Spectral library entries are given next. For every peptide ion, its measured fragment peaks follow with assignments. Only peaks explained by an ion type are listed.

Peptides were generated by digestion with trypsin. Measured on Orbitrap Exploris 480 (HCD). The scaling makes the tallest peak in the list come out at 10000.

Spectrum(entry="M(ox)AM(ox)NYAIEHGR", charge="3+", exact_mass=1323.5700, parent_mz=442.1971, peakList=[(136.076, 7856, "immonium Y"), (175.119, 2233, "y1"), (185.104, 2983, "y3^2"), (191.085, 2622, "a2"), (219.080, 1630, "b2"), (232.140, 3022, "y2"), (240.619, 1829, "y4-H2O^2"), (306.166, 1882, "y5^2"), (341.685, 1357, "y6^2"), (369.199, 7656, "y3"), (416.160, 1398, "b4-CH4SO"), (480.157, 1556, "b4"), (480.236, 1975, "y8^2"), (498.242, 10000, "y4"), (579.220, 1658, "b5-CH4SO"), (611.326, 7925, "y5"), (643.220, 1427, "b5"), (650.259, 1698, "b6-CH4SO"), (682.363, 5312, "y6"), (845.427, 1548, "y7"), (959.465, 1113, "y8")])
Confidence in the match: very high, 99%

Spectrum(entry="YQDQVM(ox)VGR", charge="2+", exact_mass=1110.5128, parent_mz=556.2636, peakList=[(136.076, 10000, "immonium Y"), (175.119, 694, "y1"), (232.138, 818, "y2"), (275.102, 763, "b2-NH3"), (292.130, 994, "b2"), (331.209, 798, "y3"), (414.245, 761, "y4-CH4SO"), (478.243, 1182, "y4"), (577.310, 1057, "y5"), (641.374, 2228, "y6-CH4SO"), (705.365, 978, "y6"), (820.391, 3929, "y7"), (931.427, 903, "y8-NH3")])
Confidence in the match: very high, 99%